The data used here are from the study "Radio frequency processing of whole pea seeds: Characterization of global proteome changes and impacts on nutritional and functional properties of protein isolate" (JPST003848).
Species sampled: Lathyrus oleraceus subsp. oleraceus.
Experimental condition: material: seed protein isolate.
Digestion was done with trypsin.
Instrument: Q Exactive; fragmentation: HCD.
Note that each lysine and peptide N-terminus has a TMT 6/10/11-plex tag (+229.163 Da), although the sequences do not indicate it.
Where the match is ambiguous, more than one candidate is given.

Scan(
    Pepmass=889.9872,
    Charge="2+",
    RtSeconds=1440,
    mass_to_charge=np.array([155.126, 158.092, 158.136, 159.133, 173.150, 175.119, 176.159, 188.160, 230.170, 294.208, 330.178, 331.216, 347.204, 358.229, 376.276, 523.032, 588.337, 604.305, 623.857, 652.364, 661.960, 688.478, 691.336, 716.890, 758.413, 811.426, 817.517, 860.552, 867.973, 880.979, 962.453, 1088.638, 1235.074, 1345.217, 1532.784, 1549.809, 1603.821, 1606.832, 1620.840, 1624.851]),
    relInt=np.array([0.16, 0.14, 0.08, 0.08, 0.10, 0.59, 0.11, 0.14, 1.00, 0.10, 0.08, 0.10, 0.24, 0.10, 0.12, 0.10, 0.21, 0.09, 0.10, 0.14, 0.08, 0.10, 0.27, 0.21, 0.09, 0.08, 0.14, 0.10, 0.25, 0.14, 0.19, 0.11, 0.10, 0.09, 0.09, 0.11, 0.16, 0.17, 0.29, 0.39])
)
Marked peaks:
ion	m/z
y1 +R	175.119
y3 +TA	347.204
y6 +AGE	604.305
y7 +S	691.336
y10 +AAE	962.453
b1 +T	331.216
b2 +K	688.478
b3 +E	817.517
b6 +AAE	1088.638
b7^2 +S	588.337
b8^2 +A	623.857
b9^2 +G	652.364
b10^2 +E	716.890
y1-NH3	158.092
y3-NH3	330.178
b11-H2O^2	758.413
p-H2O^2	880.979
cleaved tag	230.170
Matches: {"TKEAAESAGETAR": "99%"}
PTMs: only the fixed ones
Protein: Uncharacterized protein (KIW84_015425, A0A9D5BQR4)
Precursor neutral mass: 1777.960 Da